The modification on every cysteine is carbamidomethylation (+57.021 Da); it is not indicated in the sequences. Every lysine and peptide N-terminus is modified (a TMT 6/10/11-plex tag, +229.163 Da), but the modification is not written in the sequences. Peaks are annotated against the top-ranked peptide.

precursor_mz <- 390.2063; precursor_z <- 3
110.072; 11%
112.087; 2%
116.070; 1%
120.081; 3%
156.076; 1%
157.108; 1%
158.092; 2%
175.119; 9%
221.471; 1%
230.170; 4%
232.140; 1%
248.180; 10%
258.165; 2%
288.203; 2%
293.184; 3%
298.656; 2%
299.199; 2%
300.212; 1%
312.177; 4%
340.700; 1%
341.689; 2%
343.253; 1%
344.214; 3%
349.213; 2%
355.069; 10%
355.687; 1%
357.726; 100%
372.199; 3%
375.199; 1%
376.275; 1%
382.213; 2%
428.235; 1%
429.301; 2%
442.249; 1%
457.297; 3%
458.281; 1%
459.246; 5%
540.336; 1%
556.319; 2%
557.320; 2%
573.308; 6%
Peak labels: 110.07 [H immonium] | 175.12 [y1] | 573.31 [b3] | 459.25 [y3] | 230.17 [tag ion] | 312.18 [y2] | 120.08 [F immonium] | 158.09 [y1-NH3] | 298.66 [y4^2+] | 112.09 [R-NH3 immonium] | 355.69 [b4^2+] | 458.28 [b2] | 157.11 [y1-H2O]
Best match: VEDHFHR
Reliability: very strong, 99%
Alternatives: nothing close
Modified residues: only the fixed ones; Molecular formula: C49[13C]4H78N15[15N]O14; Calculated monoisotopic mass: 1167.5988 Da; Precursor neutral mass: 1167.597 Da; Residues whose order the peaks leave open: V1-E2

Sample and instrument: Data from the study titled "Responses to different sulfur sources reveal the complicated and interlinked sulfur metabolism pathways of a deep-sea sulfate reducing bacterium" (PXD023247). This one is from Oceanidesulfovibrio marinus. The sample: run type: fraction series; strain: CS1; material: cells. The peptides come from proteins digested with trypsin. Spectra from Q Exactive Plus, fragmentation method HCD.